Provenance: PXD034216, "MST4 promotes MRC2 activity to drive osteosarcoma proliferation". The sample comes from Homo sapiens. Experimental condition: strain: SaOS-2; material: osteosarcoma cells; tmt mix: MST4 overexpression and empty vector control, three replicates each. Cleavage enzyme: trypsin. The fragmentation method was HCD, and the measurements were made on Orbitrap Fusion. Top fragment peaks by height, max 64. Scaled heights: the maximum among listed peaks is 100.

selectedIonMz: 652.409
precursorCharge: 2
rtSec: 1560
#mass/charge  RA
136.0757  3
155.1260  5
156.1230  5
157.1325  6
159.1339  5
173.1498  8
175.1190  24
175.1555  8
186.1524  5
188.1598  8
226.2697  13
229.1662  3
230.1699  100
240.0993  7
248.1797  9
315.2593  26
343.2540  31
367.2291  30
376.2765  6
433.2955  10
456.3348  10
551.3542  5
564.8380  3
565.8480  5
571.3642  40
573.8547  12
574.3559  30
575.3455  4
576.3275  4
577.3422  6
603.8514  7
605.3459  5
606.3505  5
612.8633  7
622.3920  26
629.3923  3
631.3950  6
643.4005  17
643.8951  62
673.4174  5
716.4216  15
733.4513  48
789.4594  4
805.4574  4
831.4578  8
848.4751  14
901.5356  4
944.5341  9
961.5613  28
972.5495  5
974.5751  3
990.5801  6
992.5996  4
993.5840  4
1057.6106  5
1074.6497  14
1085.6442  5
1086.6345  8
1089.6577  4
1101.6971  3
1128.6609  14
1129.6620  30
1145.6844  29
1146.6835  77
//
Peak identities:
175.1190,y1
230.1699,cleaved tag
315.2593,a1
343.2540,b1
367.2291,y4^2
456.3348,b2
571.3642,b3
629.3923,y3-17
643.4005,precursor-18^2
643.8951,precursor-17^2
716.4216,y4-17
733.4513,y4
831.4578,y5-17
848.4751,y5
944.5341,y6-17
961.5613,y6
Possible peptides:
1) (tmt)-ILDSNK(tmt)R - 0.85
2) none of these - 0.15
Elemental formula: C51[13C]8H104N14[15N]2O16; Calculated monoisotopic mass: 1302.8025 Da; Intensity explained: 51%; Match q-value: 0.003; Measured neutral mass: 1302.803 Da; Order taken from the database: S4-K6